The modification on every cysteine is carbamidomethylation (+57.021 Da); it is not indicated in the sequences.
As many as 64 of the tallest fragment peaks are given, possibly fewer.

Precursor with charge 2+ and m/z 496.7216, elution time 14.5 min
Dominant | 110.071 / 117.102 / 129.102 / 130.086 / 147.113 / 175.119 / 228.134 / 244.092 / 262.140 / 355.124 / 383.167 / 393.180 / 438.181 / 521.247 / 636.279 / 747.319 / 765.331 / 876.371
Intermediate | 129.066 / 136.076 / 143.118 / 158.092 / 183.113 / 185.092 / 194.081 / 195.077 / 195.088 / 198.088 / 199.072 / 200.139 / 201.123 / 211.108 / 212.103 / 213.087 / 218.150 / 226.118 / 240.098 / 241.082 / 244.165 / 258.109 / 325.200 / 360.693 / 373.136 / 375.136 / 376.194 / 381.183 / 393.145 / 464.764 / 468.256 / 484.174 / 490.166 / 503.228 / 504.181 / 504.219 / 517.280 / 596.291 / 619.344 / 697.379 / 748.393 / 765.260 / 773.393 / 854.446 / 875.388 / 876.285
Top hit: VQEN[+0.9840]QMDK
Certainty: 0.95
Calculated monoisotopic mass: 991.4281 Da
Mass error: +0.6 ppm
Explained intensity: 37%
Cleavages seen: 4 of 7
Source protein: Secretogranin-1 (CHGB, P05060)
Position in protein: 448-455
Assignments: 129.102 [y1-18]; 130.086 [y1-17]; 147.113 [y1]; 200.139 [a2]; 211.108 [b2-17]; 228.134 [b2]; 262.140 [y2]; 355.124 [int(QEN[+0.9840]-18)]; 373.136 [int(QEN[+0.9840])]; 375.136 [int(N[+0.9840]QM)]; 393.180 [y3]; 438.181 [y7-18^2]; 503.228 [y4-18]

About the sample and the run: Derived from Homo sapiens. Recorded for this sample: clinical group: histologically normal; time: adult; material: adrenal gland; extract: SDS-PAGE gel protein fractionation; method: gel fractionation, LTQ Orbitrap Elite; fraction: 17. The peptides come from proteins digested with trypsin. Fragmentation technique: HCD.